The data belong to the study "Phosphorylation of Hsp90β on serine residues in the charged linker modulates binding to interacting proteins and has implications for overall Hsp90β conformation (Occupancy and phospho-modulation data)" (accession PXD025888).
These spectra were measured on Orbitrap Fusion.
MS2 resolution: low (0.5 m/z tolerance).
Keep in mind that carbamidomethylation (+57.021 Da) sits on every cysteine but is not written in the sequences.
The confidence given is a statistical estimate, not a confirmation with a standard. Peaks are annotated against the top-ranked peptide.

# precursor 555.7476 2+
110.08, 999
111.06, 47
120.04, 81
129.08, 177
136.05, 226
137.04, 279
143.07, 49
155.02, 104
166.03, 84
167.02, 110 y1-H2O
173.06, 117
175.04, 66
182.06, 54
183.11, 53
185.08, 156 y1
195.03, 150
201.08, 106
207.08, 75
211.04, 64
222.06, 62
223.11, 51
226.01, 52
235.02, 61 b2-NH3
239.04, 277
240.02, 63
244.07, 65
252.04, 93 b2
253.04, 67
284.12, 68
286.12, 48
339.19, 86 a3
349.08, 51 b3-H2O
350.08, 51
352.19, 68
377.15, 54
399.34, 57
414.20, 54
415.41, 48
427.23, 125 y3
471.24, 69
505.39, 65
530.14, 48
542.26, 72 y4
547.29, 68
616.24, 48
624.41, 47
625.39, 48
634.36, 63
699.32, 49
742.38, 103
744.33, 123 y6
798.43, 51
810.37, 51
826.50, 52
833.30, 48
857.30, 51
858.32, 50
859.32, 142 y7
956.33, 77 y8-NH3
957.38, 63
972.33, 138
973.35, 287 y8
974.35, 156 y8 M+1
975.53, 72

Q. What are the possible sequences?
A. HNDMADLER(+10), very high

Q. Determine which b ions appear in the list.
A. b2.

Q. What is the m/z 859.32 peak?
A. m/z: 859.32 | Ion: y7 | Description: the last 7 residues (DMADLER), charge 1+

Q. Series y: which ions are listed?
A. y1, y3, y4, y6, y7 and y8.